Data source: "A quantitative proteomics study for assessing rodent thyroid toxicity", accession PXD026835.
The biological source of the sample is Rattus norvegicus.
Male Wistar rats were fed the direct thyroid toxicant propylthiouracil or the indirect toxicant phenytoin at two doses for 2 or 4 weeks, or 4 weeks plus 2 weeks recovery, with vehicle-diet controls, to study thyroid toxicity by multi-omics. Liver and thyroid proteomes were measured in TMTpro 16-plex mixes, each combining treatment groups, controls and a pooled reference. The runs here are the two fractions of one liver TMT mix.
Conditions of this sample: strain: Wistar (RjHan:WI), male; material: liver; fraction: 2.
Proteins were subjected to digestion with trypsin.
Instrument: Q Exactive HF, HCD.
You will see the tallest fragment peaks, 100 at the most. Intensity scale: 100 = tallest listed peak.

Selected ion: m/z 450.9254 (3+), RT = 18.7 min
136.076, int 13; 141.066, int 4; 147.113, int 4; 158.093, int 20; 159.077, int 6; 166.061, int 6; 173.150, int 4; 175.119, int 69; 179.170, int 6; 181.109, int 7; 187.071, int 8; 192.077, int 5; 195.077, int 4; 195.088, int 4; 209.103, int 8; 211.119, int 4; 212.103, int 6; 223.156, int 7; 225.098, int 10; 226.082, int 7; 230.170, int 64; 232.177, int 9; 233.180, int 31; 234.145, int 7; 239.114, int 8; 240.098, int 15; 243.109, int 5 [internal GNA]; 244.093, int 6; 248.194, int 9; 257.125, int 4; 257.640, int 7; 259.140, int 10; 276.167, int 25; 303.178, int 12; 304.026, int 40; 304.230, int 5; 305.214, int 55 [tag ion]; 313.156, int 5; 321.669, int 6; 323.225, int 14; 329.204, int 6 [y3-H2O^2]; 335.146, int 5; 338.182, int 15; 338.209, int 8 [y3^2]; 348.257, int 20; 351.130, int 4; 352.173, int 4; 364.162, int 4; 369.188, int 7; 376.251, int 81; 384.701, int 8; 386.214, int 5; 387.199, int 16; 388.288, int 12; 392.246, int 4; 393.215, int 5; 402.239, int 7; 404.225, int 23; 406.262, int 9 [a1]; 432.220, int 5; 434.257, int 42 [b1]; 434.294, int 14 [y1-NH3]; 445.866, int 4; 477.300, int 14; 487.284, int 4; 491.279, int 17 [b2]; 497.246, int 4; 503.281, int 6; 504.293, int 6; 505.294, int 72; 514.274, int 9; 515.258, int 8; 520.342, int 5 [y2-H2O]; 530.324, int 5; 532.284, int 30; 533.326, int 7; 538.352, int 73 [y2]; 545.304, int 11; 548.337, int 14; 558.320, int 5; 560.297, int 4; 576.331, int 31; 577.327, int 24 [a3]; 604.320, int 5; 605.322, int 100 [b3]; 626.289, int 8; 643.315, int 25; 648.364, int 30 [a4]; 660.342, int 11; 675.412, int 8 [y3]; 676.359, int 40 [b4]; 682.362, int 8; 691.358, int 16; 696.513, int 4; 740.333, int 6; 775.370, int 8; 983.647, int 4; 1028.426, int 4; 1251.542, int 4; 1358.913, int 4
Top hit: [TMTpro]-EGNAHSK[TMTpro] (confidence 90%)
PTMs: a TMTpro tag on the N-terminus and a TMTpro tag on K7
Chemical formula: C45[13C]14H97N13[15N]4O18
Precursor mass error: -0.4 ppm
Explained intensity: 29%
Bond coverage: 5 of 6
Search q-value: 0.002
Source protein: Polymeric immunoglobulin receptor (Pigr, P15083)
Position in protein: 156-162
Organism: Rattus norvegicus